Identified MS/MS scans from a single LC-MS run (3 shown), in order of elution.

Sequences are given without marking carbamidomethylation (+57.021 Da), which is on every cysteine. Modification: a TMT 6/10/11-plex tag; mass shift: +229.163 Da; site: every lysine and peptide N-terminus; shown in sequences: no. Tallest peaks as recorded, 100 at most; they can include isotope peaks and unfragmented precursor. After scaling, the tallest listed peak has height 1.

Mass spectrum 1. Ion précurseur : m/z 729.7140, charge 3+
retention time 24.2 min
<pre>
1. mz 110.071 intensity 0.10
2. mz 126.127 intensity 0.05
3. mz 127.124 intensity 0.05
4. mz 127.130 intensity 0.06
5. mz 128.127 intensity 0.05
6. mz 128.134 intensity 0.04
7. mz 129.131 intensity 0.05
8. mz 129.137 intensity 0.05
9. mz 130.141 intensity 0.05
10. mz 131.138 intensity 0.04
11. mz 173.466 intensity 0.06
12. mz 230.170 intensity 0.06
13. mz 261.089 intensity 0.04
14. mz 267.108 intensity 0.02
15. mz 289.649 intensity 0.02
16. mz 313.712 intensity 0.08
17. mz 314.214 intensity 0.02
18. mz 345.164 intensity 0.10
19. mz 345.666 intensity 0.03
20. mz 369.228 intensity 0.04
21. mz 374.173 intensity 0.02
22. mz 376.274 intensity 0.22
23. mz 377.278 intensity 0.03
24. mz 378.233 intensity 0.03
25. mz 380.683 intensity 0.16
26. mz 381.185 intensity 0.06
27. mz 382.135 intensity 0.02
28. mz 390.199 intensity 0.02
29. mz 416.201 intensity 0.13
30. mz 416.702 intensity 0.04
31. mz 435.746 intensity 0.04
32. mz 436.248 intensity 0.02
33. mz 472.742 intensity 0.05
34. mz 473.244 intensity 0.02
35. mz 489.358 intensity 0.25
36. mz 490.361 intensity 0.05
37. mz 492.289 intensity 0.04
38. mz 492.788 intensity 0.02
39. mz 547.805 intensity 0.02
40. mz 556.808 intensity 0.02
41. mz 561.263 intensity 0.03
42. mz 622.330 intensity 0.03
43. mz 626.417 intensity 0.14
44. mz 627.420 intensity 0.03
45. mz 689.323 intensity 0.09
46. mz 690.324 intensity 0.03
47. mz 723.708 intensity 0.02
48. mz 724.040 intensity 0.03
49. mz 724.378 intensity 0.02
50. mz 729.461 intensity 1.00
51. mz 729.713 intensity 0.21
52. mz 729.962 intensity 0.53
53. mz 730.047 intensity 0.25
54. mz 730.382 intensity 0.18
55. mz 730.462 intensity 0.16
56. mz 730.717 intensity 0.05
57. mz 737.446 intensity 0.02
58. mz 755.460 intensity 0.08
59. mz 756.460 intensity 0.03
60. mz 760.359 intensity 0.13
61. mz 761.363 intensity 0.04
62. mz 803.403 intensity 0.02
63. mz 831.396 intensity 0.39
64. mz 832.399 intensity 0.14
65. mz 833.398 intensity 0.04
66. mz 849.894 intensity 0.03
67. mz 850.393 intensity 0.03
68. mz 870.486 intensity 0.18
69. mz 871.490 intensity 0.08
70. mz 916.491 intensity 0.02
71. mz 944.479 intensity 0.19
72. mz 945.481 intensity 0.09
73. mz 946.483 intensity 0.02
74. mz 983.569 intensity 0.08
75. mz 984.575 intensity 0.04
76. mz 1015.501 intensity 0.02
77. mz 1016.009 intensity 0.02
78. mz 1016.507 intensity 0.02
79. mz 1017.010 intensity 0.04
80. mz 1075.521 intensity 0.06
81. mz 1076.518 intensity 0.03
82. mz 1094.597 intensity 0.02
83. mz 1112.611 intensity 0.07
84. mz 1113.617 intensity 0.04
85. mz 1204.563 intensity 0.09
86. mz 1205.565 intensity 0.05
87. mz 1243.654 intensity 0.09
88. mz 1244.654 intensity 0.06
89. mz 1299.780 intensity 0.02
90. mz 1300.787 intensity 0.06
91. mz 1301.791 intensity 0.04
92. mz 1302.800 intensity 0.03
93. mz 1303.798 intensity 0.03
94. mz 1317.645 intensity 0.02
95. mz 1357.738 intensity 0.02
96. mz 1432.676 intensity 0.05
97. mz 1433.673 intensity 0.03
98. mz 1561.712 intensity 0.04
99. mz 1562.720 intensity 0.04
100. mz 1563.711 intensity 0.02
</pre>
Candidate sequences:
1. CGNQAAIMEIDEHLK (99%)
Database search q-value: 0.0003; Observed mass: 2186.120 Da
Labelled peaks:
376.27,y1
489.36,y2
626.42,y3
313.71,y3 2+
755.46,y4
378.23,y4 2+
870.49,y5
435.75,y5 2+
983.57,y6
492.29,y6 2+
1112.61,y7
556.81,y7 2+
1243.65,y8
622.33,y8 2+
390.20,b1
561.26,b3
689.32,b4
760.36,b5
831.40,b6
944.48,b7
1075.52,b8
1204.56,b9
1317.65,b10
1432.68,b11
1561.71,b12
849.89,b13 2+
737.45,y4-H2O
369.23,y4-H2O 2+
1094.60,y7-H2O
547.81,y7-H2O 2+
803.40,a6
916.49,a7
723.71,p-H2O 3+
724.04,p-NH3 3+
729.71,p 3+
261.09,int. ME
267.11,int. EH
374.17,int. IME
382.14,int. DEH
110.07,Imm-H
230.17,intact tag
126.13,reporter ion
127.12,reporter ion
127.13,reporter ion
128.13,reporter ion
128.13,reporter ion
129.13,reporter ion
129.14,reporter ion
130.14,reporter ion
131.14,reporter ion
314.21,y3 2+ isotope
377.28,y1 isotope
436.25,y5 2+ isotope
490.36,y2 isotope
492.79,y6 2+ isotope
627.42,y3 isotope
690.32,b4 isotope
724.38,p-NH3 3+ isotope
730.05,p 3+ isotope
730.38,p 3+ 2nd isotope
730.72,p 3+ 3rd isotope
756.46,y4 isotope
761.36,b5 isotope
832.40,b6 isotope
833.40,b6 2nd isotope
850.39,b13 2+ isotope
871.49,y5 isotope
945.48,b7 isotope
946.48,b7 2nd isotope
984.58,y6 isotope
1076.52,b8 isotope
1113.62,y7 isotope
1205.57,b9 isotope
1244.65,y8 isotope
1433.67,b11 isotope
1562.72,b12 isotope
1563.71,b12 2nd isotope

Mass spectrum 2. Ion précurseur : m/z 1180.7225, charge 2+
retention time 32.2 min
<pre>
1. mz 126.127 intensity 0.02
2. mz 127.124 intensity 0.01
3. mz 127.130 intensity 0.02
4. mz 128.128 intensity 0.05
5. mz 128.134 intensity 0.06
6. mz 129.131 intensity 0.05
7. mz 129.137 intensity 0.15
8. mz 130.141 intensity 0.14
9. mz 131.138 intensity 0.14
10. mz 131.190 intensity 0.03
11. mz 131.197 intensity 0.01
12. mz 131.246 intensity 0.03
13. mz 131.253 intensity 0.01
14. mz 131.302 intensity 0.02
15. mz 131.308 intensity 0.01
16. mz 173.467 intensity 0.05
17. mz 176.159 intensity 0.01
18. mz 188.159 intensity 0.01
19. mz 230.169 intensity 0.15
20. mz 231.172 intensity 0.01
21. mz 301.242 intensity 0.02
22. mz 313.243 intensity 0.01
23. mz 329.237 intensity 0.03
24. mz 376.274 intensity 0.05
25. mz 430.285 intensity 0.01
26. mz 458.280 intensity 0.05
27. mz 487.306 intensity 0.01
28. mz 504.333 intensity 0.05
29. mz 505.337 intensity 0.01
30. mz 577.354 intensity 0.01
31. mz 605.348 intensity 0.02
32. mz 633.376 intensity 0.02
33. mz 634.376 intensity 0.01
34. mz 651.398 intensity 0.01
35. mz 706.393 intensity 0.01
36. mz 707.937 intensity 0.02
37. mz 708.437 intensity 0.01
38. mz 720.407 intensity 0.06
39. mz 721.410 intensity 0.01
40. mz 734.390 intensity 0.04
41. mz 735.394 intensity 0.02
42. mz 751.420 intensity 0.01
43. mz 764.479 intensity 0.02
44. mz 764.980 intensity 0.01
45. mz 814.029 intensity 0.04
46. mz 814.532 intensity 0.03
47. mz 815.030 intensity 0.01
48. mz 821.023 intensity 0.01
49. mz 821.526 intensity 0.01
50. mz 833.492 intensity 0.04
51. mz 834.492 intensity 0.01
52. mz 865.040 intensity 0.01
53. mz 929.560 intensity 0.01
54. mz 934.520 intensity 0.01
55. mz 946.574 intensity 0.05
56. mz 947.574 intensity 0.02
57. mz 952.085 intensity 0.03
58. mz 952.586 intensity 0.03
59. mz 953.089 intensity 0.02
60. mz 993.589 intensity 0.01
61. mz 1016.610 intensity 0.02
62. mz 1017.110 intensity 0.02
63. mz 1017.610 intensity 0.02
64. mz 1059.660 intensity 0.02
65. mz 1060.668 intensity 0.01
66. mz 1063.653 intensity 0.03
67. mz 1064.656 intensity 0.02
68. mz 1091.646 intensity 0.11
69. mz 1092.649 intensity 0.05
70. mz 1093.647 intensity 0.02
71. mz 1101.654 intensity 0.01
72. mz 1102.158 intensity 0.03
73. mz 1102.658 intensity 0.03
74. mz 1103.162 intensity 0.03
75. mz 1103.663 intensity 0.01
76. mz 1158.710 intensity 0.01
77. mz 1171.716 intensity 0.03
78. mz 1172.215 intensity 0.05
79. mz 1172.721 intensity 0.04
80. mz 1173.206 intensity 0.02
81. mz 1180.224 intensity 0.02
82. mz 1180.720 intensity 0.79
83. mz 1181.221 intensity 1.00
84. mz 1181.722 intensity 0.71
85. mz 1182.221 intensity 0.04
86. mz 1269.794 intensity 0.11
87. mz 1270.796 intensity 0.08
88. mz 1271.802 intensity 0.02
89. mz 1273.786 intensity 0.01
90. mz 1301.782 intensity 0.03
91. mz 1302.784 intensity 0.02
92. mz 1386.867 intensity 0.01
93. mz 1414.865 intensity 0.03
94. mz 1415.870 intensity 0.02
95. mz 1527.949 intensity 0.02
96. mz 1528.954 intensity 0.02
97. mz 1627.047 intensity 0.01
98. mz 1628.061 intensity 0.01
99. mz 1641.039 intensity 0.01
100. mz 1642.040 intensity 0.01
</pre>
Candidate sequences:
1. VEFEKPLILLSEQK (99%)
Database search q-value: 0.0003; Observed mass: 2359.430 Da
Labelled peaks:
376.27,y1
504.33,y2
633.38,y3
720.41,y4
833.49,y5
946.57,y6
1059.66,y7
1269.79,y9
1627.05,y10
814.03,y10 2+
952.09,y12 2+
1016.61,y13 2+
329.24,b1
458.28,b2
605.35,b3
734.39,b4
1091.65,b5
1301.78,b7
651.40,b7 2+
1414.87,b8
707.94,b8 2+
1527.95,b9
764.48,b9 2+
1641.04,b10
821.02,b10 2+
487.31,y2-NH3
301.24,a1
430.29,a2
577.35,a3
706.39,a4
1063.65,a5
1273.79,a7
1386.87,a8
1171.72,p-H2O 2+
1172.22,p-NH3 2+
1180.72,p 2+
634.38,int. FEK
230.17,intact tag
126.13,reporter ion
127.12,reporter ion
127.13,reporter ion
128.13,reporter ion
128.13,reporter ion
129.13,reporter ion
129.14,reporter ion
130.14,reporter ion
131.14,reporter ion
231.17,intact tag isotope
505.34,y2 isotope
708.44,b8 2+ isotope
721.41,y4 isotope
735.39,b4 isotope
764.98,b9 2+ isotope
814.53,y10 2+ isotope
815.03,y10 2+ 2nd isotope
821.53,b10 2+ isotope
834.49,y5 isotope
947.57,y6 isotope
952.59,y12 2+ isotope
953.09,y12 2+ 2nd isotope
1017.11,y13 2+ isotope
1017.61,y13 2+ 2nd isotope
1060.67,y7 isotope
1064.66,a5 isotope
1092.65,b5 isotope
1093.65,b5 2nd isotope
1172.72,p-NH3 2+ isotope
1181.22,p 2+ isotope
1181.72,p 2+ 2nd isotope
1182.22,p 2+ 3rd isotope
1270.80,y9 isotope
1271.80,y9 2nd isotope
1302.78,b7 isotope
1415.87,b8 isotope
1528.95,b9 isotope
1628.06,y10 isotope
1642.04,b10 isotope

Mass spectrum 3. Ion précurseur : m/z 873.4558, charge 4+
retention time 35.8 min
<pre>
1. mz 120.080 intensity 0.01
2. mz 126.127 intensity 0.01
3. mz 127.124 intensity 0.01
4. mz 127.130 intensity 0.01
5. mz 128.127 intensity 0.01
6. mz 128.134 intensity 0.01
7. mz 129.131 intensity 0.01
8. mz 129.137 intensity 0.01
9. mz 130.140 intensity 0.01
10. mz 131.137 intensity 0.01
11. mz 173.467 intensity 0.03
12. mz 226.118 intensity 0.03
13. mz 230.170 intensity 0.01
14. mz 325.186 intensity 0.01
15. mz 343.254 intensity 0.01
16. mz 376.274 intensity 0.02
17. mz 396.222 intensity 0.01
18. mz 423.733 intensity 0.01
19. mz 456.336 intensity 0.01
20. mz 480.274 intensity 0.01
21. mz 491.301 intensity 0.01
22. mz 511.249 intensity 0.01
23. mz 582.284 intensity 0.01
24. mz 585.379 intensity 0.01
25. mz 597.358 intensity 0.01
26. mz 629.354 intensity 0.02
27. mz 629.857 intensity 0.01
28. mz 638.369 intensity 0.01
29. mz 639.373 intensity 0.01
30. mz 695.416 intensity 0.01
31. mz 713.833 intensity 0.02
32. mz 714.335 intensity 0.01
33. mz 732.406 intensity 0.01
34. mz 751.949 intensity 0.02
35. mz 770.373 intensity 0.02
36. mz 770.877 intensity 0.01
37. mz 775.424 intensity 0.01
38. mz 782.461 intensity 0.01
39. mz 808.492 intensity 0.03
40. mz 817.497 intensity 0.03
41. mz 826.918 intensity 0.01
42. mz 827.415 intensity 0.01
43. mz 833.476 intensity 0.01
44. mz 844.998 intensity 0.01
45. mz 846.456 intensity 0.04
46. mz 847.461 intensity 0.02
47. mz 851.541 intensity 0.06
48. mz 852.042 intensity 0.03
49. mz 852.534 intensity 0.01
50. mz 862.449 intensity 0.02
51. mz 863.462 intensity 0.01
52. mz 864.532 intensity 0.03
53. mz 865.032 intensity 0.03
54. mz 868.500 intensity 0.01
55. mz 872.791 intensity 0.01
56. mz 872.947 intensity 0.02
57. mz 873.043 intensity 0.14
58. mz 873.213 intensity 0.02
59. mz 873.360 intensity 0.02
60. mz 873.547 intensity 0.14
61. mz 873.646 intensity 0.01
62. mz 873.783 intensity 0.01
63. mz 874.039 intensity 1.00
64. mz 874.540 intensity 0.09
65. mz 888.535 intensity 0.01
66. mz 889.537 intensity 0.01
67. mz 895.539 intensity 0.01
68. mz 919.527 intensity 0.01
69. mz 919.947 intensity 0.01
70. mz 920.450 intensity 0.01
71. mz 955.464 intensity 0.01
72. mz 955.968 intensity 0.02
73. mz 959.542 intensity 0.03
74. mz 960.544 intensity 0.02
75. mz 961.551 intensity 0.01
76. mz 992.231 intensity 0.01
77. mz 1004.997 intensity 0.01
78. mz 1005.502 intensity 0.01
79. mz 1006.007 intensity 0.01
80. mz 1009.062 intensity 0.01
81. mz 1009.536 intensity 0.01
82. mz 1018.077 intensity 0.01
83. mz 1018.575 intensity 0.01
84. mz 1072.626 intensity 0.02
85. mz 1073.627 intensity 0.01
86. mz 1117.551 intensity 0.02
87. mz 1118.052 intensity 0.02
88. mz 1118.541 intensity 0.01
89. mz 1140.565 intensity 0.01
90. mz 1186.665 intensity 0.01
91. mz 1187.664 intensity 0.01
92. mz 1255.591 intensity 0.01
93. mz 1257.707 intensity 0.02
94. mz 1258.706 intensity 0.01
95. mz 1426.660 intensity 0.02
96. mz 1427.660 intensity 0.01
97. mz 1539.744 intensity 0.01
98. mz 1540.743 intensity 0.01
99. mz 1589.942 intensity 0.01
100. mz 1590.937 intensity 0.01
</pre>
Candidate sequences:
1. LLEM[+15.9949]NLINAPQVADAILGNDMFSHFDK (99%)
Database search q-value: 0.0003; Observed mass: 3489.794 Da
Labelled peaks:
376.27,y1
491.30,y2
638.37,y3
775.42,y4
862.45,y5
1009.54,y6
1140.57,y7
1255.59,y8
1426.66,y10
713.83,y10 2+
1539.74,y11
770.37,y11 2+
826.92,y12 2+
919.95,y14 2+
955.46,y15 2+
1005.00,y16 2+
1117.55,y18 2+
343.25,b1
456.34,b2
585.38,b3
732.41,b4
846.46,b5
959.54,b6
1072.63,b7
1186.67,b8
1257.71,b9
782.46,b5-CH4SO
895.54,b6-CH4SO
325.19,int. PQV
396.22,int. INAP
511.25,int. PQVAD
582.28,int. PQVADA
120.08,Imm-F
230.17,intact tag
126.13,reporter ion
127.12,reporter ion
127.13,reporter ion
128.13,reporter ion
128.13,reporter ion
129.13,reporter ion
129.14,reporter ion
130.14,reporter ion
131.14,reporter ion
639.37,y3 isotope
714.34,y10 2+ isotope
770.88,y11 2+ isotope
827.42,y12 2+ isotope
847.46,b5 isotope
920.45,y14 2+ isotope
955.97,y15 2+ isotope
960.54,b6 isotope
961.55,b6 2nd isotope
1005.50,y16 2+ isotope
1006.01,y16 2+ 2nd isotope
1073.63,b7 isotope
1118.05,y18 2+ isotope
1187.66,b8 isotope
1258.71,b9 isotope
1427.66,y10 isotope
1540.74,y11 isotope

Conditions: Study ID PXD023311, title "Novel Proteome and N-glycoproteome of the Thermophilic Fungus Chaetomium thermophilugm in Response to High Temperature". This sample is of Thermochaetoides thermophila origin. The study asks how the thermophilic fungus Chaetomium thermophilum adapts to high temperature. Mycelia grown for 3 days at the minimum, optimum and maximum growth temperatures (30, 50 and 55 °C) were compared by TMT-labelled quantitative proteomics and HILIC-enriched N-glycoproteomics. Sample details: strain: CGMCC 3.17990; material: mycelium; medium: CCM medium; time: 3 days growth; temperature: 30, 50 and 55 °C mixed in one TMT set; fraction: 11. Protease for the digest: trypsin. Fragmentation: HCD; instrument: Q Exactive Plus.